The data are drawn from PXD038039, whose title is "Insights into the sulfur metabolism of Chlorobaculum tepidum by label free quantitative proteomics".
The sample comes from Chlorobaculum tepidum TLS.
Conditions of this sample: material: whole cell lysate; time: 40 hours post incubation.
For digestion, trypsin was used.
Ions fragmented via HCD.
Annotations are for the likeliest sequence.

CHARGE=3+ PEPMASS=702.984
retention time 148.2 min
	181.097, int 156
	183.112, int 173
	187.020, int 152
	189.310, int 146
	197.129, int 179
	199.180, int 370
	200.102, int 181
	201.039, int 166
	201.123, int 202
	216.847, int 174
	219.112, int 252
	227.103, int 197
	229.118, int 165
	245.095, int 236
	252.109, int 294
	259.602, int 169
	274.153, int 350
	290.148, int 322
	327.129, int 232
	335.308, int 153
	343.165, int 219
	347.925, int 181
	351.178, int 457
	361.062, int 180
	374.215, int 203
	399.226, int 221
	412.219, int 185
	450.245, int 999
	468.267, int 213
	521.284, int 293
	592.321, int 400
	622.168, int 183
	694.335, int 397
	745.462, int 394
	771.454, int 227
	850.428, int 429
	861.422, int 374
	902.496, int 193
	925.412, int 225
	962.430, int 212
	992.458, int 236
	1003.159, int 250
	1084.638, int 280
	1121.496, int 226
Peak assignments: 374.215: y3 +QAR, 521.284: y4 +F, 592.321: y5 +A, 925.412: y8 +ADM[Oxidation], 252.109: b2 +HN, 351.178: b3 +V, 450.245: b4 +V, 274.153: b5^2 +P, 694.335: b6 +M[Oxidation], 861.422: y8-CH4SO, 992.458: y9-CH4SO
Assignment: HNVVPM[Oxidation]VEEMADM[Oxidation]AFQAR
Estimated confidence: probable, 90%
Competing matches: HNVVPM[Oxidation]VEEM[Oxidation]ADMAFQAR - unlikely, 5%
Positional isomers that this scan does not fully resolve.
Modifications: oxidation on M6 and oxidation on M13 | Theoretical neutral mass: 2105.9333 Da | Explained intensity: 37% | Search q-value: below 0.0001 | From protein: Deoxyhypusine synthase-like protein (CT0011, Q8KGF7) | Residues: 24-41 | Taxon: Chlorobaculum tepidum